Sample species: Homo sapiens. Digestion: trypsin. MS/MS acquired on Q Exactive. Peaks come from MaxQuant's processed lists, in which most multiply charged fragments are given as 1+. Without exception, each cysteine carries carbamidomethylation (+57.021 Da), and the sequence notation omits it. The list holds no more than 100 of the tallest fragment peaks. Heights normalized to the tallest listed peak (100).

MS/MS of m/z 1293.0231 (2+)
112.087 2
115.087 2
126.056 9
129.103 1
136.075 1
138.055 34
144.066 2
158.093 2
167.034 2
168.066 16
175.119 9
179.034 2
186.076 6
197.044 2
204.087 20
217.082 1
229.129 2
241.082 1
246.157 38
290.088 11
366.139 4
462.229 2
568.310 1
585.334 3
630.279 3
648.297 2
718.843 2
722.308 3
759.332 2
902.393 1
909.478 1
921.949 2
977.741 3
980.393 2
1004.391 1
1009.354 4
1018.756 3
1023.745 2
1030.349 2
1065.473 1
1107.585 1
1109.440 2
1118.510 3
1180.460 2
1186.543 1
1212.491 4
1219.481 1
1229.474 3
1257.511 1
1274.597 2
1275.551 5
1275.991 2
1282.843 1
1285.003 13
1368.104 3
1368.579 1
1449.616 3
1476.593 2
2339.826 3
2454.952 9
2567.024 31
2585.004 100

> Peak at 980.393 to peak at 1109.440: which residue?
Peak-to-peak difference 129.047; matches glutamate (E), residue mass 129.043.

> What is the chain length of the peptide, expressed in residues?
Residue count: 21.

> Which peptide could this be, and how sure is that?
ESRQEEMNSQQEEEEMETDAR
ID confidence: 99%

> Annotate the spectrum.
246.157  y2
175.119  y1
722.308  y6
630.279  b5
980.393  y8
158.093  y1-NH3
1476.593  b12
759.332  b6
1109.440  y9
112.087  immonium R-NH3
462.229  y4
229.129  y2-NH3
1219.481  b10
217.082  b2
1004.391  b8

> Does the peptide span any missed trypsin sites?
1 left uncut: after R3.

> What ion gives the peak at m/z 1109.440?
m/z 1109.440 corresponds to y9, i.e. the last 9 residues (EEEMETDAR), charge 1+.